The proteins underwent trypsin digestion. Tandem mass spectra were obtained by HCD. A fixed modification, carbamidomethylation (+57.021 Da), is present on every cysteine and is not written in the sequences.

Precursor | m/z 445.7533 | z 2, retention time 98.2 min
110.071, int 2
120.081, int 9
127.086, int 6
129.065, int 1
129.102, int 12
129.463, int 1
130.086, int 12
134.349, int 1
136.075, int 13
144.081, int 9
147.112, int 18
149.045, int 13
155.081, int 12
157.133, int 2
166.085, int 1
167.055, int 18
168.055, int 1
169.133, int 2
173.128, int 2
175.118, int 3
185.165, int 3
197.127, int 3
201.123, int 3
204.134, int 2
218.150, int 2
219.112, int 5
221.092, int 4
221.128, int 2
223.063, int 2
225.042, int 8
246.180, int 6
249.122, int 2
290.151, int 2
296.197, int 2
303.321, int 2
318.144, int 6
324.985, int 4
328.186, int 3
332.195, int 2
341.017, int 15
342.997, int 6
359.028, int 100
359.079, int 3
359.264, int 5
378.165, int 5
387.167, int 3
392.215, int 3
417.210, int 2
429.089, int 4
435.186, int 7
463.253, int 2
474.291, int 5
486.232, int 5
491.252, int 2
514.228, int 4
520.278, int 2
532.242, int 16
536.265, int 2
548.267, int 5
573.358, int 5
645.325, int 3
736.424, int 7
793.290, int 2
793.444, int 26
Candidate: AM[Oxidation]VVDLVK
Certainty: 99%
Error: -2.5 ppm; Intensity explained: 24%; Backbone bonds with an ion: 5 of 7; Neutral mass: 889.492 Da; Residues the ladder does not order: A1-V3
Annotation: y1+ at 147.11 | y2+ at 246.18 | y3+ at 359.26 | y4+ at 474.29 | y5+ at 573.36 | b3+ at 318.14 | b5+ at 532.24 | b6+ at 645.33 | y1-H2O+ at 129.10 | y1-NH3+ at 130.09 | b2-CH4SO+ at 155.08 | b5-H2O+ at 514.23 | a3+ at 290.15